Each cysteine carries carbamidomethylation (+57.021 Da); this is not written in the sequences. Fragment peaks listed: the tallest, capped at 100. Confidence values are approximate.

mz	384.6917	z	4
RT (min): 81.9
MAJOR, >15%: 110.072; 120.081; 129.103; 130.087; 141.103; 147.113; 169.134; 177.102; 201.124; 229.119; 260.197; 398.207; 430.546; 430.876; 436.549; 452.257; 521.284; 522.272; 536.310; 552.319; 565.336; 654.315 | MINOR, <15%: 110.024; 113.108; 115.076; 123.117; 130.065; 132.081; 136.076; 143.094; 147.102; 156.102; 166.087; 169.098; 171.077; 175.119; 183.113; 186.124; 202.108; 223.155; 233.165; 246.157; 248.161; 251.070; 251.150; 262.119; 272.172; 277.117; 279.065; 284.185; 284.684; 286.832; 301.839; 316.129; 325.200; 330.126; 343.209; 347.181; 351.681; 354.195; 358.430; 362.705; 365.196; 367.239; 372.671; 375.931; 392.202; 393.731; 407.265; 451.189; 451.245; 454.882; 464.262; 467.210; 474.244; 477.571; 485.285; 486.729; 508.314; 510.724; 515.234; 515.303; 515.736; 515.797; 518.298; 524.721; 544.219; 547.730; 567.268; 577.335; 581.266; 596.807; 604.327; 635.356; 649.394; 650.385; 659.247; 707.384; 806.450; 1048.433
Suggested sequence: DLDM[Dioxidation]KDHLEFLK, good
Formula: C67H106N16O23S
Theoretical neutral mass: 1534.7337 Da
Mass error: +2.6 ppm
Share of listed intensity explained: 44%
Bond coverage: 10 of 11
From protein: 5'-3' exoribonuclease 1 (XRN1, P22147)
Location: 423-434
Species: Saccharomyces cerevisiae
Precursor neutral mass: 1534.738 Da
Peak identities: H immonium 110.072; F immonium 120.081; y1-H2O 129.103; y1-NH3 130.087; y1 147.113; a2 201.124; b2 229.119; y2 260.197; y5++ 325.200; y6++ 393.731; y9+++ 398.207; y3 407.265; y10+++ 436.549; y7++ 451.245; y11+++ 474.244; y4-H2O 518.298; y4 536.310; M[Dioxidation]KDH internal 544.219; y9++ 596.807; y5 649.394; y10++ 654.315

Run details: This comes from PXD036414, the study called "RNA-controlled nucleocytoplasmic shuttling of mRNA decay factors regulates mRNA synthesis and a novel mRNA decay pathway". The sample originates from Saccharomyces cerevisiae. Experimental condition: treatment: anti-FLAG pull-down (bait Xrn1-FLAG); extract: SDS-PAGE in-gel tryptic digest. Protein digestion was performed with trypsin. MS instrument: Q Exactive | fragmentation: HCD.